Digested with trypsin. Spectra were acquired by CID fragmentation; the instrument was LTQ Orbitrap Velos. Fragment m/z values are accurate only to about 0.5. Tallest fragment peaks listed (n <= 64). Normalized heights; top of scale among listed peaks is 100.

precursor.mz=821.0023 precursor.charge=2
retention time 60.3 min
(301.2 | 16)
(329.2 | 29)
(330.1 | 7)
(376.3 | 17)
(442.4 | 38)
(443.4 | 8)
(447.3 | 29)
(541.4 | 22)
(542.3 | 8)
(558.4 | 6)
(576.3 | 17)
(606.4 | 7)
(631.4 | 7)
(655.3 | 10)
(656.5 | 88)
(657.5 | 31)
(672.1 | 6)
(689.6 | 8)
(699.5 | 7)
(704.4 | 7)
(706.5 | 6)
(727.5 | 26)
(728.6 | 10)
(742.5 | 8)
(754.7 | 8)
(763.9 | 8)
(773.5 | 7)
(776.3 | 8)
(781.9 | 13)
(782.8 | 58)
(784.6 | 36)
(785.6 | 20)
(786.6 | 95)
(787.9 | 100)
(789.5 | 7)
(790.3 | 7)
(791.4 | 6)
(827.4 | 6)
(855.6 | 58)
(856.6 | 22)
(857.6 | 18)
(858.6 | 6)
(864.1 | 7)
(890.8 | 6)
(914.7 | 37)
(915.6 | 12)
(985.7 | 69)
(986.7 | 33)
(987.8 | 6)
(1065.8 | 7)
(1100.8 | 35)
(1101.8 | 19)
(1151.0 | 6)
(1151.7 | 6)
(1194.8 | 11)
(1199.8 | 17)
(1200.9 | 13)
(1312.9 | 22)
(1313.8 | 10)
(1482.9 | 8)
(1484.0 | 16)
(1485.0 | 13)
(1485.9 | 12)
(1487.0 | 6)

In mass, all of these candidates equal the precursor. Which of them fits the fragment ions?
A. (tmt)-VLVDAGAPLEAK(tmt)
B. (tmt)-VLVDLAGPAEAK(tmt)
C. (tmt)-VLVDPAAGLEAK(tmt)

The answer is A. Per candidate, the matched b and y ions number 20 for A, 13 for B and 14 for C.

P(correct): 99%
Assigned peaks: {"y1": 376.3, "y2": 447.3, "y4": 689.6, "y5": 786.6, "y6": 857.6, "y7": 914.7, "y8": 985.7, "y9": 1100.8, "y10": 1199.8, "y11": 1312.9, "b1": 329.2, "b2": 442.4, "b3": 541.4, "b4": 656.5, "b5": 727.5, "b6": 784.6, "b7": 855.6, "b9": 1065.8, "b10": 1194.8, "y3-H2O": 558.4, "a1": 301.2, "a5": 699.5, "b2 isotope": 443.4, "b3 isotope": 542.3, "b4 isotope": 657.5, "b5 isotope": 728.6, "b6 isotope": 785.6, "b7 isotope": 856.6, "y6 isotope": 858.6, "y7 isotope": 915.6, "y8 isotope": 986.7, "y9 isotope": 1101.8, "y10 isotope": 1200.9, "y11 isotope": 1313.8}